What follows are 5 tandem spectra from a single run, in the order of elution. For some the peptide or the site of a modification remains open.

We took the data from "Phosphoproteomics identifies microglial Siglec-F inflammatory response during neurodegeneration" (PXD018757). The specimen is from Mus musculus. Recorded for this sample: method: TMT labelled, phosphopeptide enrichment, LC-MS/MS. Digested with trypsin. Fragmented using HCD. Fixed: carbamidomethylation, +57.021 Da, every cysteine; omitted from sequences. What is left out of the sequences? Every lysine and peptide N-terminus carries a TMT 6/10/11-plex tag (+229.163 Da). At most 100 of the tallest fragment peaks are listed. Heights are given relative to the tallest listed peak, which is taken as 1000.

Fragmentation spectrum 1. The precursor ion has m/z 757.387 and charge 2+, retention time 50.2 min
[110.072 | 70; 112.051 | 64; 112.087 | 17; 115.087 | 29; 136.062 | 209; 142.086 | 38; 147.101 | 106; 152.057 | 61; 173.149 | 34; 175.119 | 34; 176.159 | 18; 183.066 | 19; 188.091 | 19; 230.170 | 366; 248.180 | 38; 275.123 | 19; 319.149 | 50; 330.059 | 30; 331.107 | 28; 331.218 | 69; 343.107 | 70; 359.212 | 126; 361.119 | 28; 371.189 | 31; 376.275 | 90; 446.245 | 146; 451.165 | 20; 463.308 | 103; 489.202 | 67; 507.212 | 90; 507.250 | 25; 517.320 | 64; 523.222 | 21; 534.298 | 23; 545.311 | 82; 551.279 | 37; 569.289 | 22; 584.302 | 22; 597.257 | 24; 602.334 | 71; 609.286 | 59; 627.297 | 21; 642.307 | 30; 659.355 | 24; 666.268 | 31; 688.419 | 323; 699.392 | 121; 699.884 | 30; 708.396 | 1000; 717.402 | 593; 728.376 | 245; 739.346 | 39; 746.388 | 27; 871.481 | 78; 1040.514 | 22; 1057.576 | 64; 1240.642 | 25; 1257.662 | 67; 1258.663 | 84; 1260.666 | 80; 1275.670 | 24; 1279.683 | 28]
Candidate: ESVGGS(+79.97)PQSK (prob. 99%)
Modifications: phosphorylation on S6; Calculated monoisotopic mass: 1512.7591 Da; Explained intensity: 52%; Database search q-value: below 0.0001
Fragment annotation:
m/z 376.28: y1
m/z 463.31: y2
m/z 688.42: y4
m/z 359.21: b1
m/z 446.25: b2
m/z 545.31: b3
m/z 602.33: b4
m/z 659.36: b5
m/z 871.48: y7-H3PO4
m/z 1057.58: y9-H3PO4
m/z 728.38: b6-H3PO4
m/z 1040.51: b9-H3PO4
m/z 331.22: a1
m/z 517.32: a3
m/z 708.40: precursor-H3PO4(2+)
m/z 230.17: cleaved tag

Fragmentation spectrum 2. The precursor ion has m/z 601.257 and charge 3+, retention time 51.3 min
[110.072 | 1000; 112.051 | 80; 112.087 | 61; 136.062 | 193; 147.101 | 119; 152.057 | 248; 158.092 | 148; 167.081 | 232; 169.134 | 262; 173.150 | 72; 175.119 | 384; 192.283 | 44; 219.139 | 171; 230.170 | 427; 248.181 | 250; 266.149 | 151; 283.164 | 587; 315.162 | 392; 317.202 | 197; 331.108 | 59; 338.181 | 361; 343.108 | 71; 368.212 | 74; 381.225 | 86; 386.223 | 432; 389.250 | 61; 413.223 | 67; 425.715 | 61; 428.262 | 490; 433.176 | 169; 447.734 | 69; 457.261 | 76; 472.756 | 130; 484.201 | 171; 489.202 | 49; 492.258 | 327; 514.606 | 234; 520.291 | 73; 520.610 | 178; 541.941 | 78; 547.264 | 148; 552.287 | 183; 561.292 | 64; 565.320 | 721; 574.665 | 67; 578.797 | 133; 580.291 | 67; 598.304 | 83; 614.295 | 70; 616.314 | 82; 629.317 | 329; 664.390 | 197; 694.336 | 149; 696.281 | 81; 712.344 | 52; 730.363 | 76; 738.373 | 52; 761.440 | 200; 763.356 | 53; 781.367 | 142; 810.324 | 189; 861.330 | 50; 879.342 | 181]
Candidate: SS(+79.97)PDNS(+79.97)PVHGM(+15.99)LR (prob. 98%)
Modifications: phosphorylation on S2, phosphorylation on S6 and oxidation on M11; Calculated monoisotopic mass: 1800.7470 Da; Explained intensity: 59%; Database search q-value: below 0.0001
Fragment annotation:
m/z 175.12: y1
m/z 492.26: y4
m/z 629.32: y5
m/z 315.16: y5(2+)
m/z 413.22: y7(2+)
m/z 317.20: b1
m/z 484.20: b2
m/z 696.28: b4
m/z 810.32: b5
m/z 158.09: y1-NH3
m/z 428.26: y4-CH4SO
m/z 565.32: y5-CH4SO
m/z 283.16: y5-CH4SO(2+)
m/z 664.39: y6-CH4SO
m/z 761.44: y7-CH4SO
m/z 381.23: y7-CH4SO(2+)
m/z 447.73: y8-H3PO4(2+)
m/z 386.22: b2-H3PO4
m/z 598.30: b4-H3PO4
m/z 712.34: b5-H3PO4
m/z 879.34: b6-H3PO4
m/z 110.07: immonium H
m/z 112.09: immonium R-NH3
m/z 230.17: cleaved tag

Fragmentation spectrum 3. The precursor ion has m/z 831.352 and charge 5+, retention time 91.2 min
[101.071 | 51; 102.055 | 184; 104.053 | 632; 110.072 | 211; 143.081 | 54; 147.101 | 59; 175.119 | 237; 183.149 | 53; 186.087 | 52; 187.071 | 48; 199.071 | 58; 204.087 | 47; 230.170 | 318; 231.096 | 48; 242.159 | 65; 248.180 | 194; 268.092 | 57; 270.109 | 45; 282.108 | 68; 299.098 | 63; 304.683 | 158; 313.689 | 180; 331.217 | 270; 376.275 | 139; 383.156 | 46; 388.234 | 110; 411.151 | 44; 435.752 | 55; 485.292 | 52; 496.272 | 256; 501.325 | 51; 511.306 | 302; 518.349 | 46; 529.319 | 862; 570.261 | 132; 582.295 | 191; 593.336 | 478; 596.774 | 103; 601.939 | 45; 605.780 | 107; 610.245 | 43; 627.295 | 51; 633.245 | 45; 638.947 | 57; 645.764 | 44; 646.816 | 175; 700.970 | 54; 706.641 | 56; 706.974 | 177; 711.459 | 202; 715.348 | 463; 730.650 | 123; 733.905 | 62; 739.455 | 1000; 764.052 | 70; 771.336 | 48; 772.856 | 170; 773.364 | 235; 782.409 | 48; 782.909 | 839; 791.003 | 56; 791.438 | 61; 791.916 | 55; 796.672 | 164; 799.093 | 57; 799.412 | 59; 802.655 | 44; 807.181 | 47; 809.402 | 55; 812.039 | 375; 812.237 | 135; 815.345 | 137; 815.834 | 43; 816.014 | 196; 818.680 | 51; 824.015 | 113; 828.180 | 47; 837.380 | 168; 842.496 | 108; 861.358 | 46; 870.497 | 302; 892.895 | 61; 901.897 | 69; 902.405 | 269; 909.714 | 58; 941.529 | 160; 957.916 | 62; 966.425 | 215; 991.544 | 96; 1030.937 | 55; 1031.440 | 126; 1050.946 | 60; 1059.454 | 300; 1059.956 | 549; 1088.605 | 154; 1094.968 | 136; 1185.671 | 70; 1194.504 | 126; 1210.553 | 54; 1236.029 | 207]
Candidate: TPTPLMANDS(+79.97)TETS(+79.97)EAGEEEEDHEGDSENKER (prob. 25%); or TPTPLMANDS(+79.97)T(+79.97)ETSEAGEEEEDHEGDSENKER (prob. 20%); or TPTPLMANDS(+79.97)TET(+79.97)SEAGEEEEDHEGDSENKER (prob. 20%); or TPTPLMANDST(+79.97)ETS(+79.97)EAGEEEEDHEGDSENKER (prob. 10%)
Too few site-determining ions to place the modification firmly.
Fragment annotation, assuming the first:
m/z 175.12: y1
m/z 388.23: y4(2+)
m/z 991.54: y6
m/z 496.27: y6(2+)
m/z 582.30: y8(2+)
m/z 646.82: y9(2+)
m/z 715.35: y10(2+)
m/z 772.86: y11(2+)
m/z 837.38: y12(2+)
m/z 901.90: y13(2+)
m/z 966.43: y14(2+)
m/z 1030.94: y15(2+)
m/z 1059.45: y16(2+)
m/z 706.64: y16(3+)
m/z 1094.97: y17(2+)
m/z 331.22: b1
m/z 529.32: b3
m/z 739.46: b5
m/z 870.50: b6
m/z 941.53: b7
m/z 892.90: y13-H2O(2+)
m/z 957.92: y14-NH3(2+)
m/z 1050.95: y16-NH3(2+)
m/z 511.31: b3-H2O
m/z 501.33: a3
m/z 711.46: a5
m/z 842.50: a6
m/z 186.09: int(AN)
m/z 187.07: int(GE)
m/z 231.10: int(TE)
m/z 102.06: immonium E
m/z 104.05: immonium M
m/z 110.07: immonium H
m/z 230.17: cleaved tag
m/z 773.36: y11(2+) iso1
m/z 1031.44: y15(2+) iso1
m/z 1059.96: y16(2+) iso1

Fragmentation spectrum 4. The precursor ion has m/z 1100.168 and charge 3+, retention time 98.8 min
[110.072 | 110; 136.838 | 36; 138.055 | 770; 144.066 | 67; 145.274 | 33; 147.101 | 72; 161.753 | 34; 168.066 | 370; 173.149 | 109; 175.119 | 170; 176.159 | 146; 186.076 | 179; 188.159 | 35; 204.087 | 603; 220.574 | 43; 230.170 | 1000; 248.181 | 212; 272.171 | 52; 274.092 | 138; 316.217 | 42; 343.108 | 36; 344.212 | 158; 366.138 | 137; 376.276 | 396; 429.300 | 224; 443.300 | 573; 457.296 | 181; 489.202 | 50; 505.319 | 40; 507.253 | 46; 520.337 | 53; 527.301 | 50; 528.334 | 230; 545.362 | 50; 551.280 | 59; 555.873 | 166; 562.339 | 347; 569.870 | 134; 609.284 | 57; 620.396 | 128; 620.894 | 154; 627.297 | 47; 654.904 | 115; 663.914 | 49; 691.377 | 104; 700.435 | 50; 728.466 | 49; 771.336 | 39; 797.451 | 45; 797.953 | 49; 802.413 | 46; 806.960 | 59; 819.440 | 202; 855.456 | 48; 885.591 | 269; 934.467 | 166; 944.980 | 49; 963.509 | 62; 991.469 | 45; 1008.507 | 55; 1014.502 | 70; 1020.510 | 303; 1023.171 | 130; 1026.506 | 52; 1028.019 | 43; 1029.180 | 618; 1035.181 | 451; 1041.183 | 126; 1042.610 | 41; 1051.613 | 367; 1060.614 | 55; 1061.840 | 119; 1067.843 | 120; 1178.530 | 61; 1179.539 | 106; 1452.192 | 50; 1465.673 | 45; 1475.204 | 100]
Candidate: NLAKPGVTS(+79.97)TSDS(+79.97)EDEDDQEGEK (prob. 40%); or NLAKPGVTS(+79.97)TS(+79.97)DSEDEDDQEGEK (prob. 15%); or NLAKPGVTSTS(+79.97)DS(+79.97)EDEDDQEGEK (prob. 15%); or NLAKPGVTST(+79.97)SDS(+79.97)EDEDDQEGEK (prob. 10%)
Too few site-determining ions to place the modification firmly.
Fragment annotation, assuming the first:
m/z 376.28: y1
m/z 505.32: y2
m/z 562.34: y3
m/z 691.38: y4
m/z 819.44: y5
m/z 934.47: y6
m/z 1178.53: y8
m/z 344.21: b1
m/z 457.30: b2
m/z 528.33: b3
m/z 885.59: b4
m/z 443.30: b4(2+)
m/z 520.34: b6(2+)
m/z 569.87: b7(2+)
m/z 620.40: b8(2+)
m/z 802.41: y5-NH3
m/z 654.90: b9-H3PO4(2+)
m/z 316.22: a1
m/z 429.30: a2
m/z 230.17: cleaved tag
m/z 620.89: b8(2+) iso1

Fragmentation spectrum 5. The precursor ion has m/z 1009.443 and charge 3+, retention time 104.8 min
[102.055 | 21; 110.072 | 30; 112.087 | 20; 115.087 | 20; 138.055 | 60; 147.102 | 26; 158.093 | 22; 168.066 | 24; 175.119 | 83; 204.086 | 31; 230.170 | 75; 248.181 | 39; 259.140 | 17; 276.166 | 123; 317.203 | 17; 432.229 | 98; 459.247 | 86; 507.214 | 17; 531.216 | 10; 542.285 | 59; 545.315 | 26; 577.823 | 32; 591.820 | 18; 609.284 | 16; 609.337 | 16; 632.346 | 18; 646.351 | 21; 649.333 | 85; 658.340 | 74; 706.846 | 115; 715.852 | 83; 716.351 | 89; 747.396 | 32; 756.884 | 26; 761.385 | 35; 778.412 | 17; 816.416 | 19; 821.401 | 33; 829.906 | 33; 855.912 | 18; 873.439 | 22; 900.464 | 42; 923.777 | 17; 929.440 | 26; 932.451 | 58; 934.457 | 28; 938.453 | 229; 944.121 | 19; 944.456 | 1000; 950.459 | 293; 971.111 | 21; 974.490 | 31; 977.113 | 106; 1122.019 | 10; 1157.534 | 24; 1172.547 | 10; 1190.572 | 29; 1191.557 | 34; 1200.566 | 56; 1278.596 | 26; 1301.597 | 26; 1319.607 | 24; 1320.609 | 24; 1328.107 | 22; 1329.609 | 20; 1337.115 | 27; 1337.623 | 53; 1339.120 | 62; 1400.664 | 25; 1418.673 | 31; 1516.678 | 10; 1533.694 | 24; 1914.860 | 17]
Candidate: SDISERPS(+79.97)VDDVESETGS(+79.97)TGALETR (prob. 85%); or SDISERPS(+79.97)VDDVESET(+79.97)GSTGALETR (prob. 5%)
Too few site-determining ions to place the modification firmly.
Modifications: phosphorylation on S8 and phosphorylation on S18; Calculated monoisotopic mass: 3025.3005 Da; Explained intensity: 29%
Fragment annotation, assuming the first:
m/z 175.12: y1
m/z 276.17: y2
m/z 646.35: y6
m/z 747.40: y7
m/z 317.20: b1
m/z 432.23: b2
m/z 545.32: b3
m/z 632.35: b4
m/z 761.39: b5
m/z 459.25: b6(2+)
m/z 158.09: y1-NH3
m/z 259.14: y2-NH3
m/z 816.42: y8-H3PO4
m/z 873.44: y9-H3PO4
m/z 974.49: y10-H3PO4
m/z 1190.57: y12-H3PO4
m/z 1319.61: y13-H3PO4
m/z 1418.67: y14-H3PO4
m/z 1533.69: y15-H3PO4
m/z 900.46: b6-NH3
m/z 542.29: b8-H3PO4(2+)
m/z 591.82: b9-H3PO4(2+)
m/z 649.33: b10-H3PO4(2+)
m/z 706.85: b11-H3PO4(2+)
m/z 102.06: immonium E
m/z 112.09: immonium R-NH3
m/z 230.17: cleaved tag
m/z 1320.61: y13-H3PO4 iso1